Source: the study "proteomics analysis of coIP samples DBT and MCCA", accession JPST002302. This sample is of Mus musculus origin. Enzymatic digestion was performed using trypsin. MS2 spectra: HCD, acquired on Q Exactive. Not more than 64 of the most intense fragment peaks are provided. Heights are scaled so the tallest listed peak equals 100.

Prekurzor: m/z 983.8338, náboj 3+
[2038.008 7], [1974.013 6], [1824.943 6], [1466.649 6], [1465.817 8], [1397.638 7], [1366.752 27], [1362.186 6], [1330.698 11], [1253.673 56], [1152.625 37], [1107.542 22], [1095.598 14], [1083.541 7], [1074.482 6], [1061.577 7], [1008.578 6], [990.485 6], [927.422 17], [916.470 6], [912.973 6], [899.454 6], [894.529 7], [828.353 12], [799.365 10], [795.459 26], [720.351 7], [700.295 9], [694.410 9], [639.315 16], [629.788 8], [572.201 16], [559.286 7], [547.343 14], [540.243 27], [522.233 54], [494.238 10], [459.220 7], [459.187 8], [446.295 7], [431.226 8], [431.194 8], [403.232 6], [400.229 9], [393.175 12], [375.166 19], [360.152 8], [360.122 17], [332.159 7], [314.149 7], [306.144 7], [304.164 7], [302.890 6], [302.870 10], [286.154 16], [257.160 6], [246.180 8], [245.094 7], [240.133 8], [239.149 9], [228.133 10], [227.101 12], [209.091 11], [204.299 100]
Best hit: EPPSFVQKPDPM(+15.99)DVLTGSNVTFTSIVK
ID confidence: 0.99
Modified residues: oxidation on M12; Elemental formula: C132H209N31O43S; Monoisotopic mass: 2948.4841 Da; Mass error: -1.5 ppm; Matched intensity: 53%; Bonds covered: 14 of 26; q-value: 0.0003; Protein: Titin (Ttn, A2ASS6); Protein positions: 8661-8687; Precursor neutral mass: 2948.480 Da
Peak identities: 246.180 (y2), 446.295 (y4), 547.343 (y5), 694.410 (y6), 795.459 (y7), 894.529 (y8), 1008.578 (y9), 1095.598 (y10), 1152.625 (y11), 1253.673 (y12), 1366.752 (y13), 1465.817 (y14), 1824.943 (y17), 912.973 (y17²⁺), 1362.186 (y25²⁺), 227.101 (b2), 209.091 (b2-H2O), 306.144 (b3-H2O), 393.175 (b4-H2O), 540.243 (b5-H2O), 639.315 (b6-H2O), 1107.542 (b10-H2O), 1466.649 (b13-H2O), 228.133 (internal VQ), 245.094 (internal PM(+15.99)), 257.160 (internal QK), 314.149 (internal PSF-H2O), 332.159 (internal PSF), 360.122 (internal DPM(+15.99)), 360.152 (internal TGSN), 431.226 (internal PSFV), 459.187 (internal PM(+15.99)DV), 559.286 (internal PSFVQ), 572.201 (internal PDPM(+15.99)D)